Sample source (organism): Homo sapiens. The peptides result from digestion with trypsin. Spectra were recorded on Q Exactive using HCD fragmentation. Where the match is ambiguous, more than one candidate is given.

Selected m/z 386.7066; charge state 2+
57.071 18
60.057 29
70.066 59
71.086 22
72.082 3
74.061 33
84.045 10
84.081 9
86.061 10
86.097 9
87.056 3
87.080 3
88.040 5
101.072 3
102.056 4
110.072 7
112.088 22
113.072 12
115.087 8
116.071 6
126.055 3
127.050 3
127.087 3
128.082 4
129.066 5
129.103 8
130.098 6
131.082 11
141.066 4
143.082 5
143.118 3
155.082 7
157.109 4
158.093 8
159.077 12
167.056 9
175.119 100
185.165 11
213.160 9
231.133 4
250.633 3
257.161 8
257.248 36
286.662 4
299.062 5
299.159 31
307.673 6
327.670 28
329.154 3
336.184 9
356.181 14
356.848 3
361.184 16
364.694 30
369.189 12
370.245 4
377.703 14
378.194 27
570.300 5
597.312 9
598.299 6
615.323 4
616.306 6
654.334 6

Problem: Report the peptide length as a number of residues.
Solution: Residue count: 7.

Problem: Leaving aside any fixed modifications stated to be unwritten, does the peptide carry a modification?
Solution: No, nothing to report.

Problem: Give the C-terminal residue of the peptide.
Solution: It is arginine (R).

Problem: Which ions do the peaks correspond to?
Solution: {"70.066": "imm(P)", "74.061": "a1", "84.045": "imm(E-H2O)", "102.056": "imm(E)", "112.088": "imm(R-NH3)", "127.087": "internal-GP-CO", "131.082": "a2", "141.066": "b2-H2O", "155.082": "internal-GP", "157.109": "y1-H2O", "158.093": "y1-NH3", "159.077": "b2", "175.119": "y1", "250.633": "y4-NH3 2+", "299.159": "y5-NH3 2+", "307.673": "y5 2+", "327.670": "y6-NH3 2+", "336.184": "y6 2+", "361.184": "y3", "377.703": "p-H2O 2+", "378.194": "p-NH3 2+", "570.300": "a6", "597.312": "y5-NH3", "598.299": "b6", "654.334": "y6-NH3"}

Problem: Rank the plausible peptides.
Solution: TGPRGER (0.90)

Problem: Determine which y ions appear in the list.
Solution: y1, y3, y5 and y6.

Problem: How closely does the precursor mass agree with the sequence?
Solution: With a calculated m/z of 386.7067, the error comes to -0.1 ppm.